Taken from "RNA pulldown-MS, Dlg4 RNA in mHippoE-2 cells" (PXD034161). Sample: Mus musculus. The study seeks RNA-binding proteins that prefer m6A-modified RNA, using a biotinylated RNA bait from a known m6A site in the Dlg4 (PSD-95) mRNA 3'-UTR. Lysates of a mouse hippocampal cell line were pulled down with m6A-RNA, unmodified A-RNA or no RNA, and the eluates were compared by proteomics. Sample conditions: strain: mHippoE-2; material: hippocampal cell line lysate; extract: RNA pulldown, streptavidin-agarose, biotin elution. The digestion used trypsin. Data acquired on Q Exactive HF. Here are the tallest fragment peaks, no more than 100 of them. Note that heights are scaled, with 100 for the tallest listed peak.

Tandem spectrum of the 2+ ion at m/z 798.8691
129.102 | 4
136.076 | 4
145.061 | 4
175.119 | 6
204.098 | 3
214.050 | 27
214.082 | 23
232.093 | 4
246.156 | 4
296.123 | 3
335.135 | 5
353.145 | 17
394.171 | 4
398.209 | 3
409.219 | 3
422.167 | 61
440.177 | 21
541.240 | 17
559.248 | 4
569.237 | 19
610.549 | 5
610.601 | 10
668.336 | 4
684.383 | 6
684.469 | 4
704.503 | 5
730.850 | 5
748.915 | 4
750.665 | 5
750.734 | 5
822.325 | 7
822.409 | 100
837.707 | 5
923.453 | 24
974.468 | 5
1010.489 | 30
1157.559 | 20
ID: (pyro)-QPSGSFSTPGSATYAR
Assignment confidence: 99%
Modified residues: cyclisation to pyroglutamate on the N-terminus
Theoretical neutral mass: 1595.7216 Da
Mass error: +1.3 ppm
Bond coverage: 10 of 15
Protein: Signal-induced proliferation-associated 1-like protein 3 (Sipa1l3, G3X9J0)
Residues: 1150-1165
Ions assigned:
ion	m/z
y8	822.409
b5-H2O	422.167
y10	1010.489
y9	923.453
internal SGS-H2O	214.082
b5	440.177
y11	1157.559
b6-H2O	569.237
b4	353.145
y1	175.119
b4-H2O	335.135
y2	246.156
y6	668.336
immonium Y	136.076
internal SG	145.061
internal SGS	232.093
y3	409.219
b3	296.123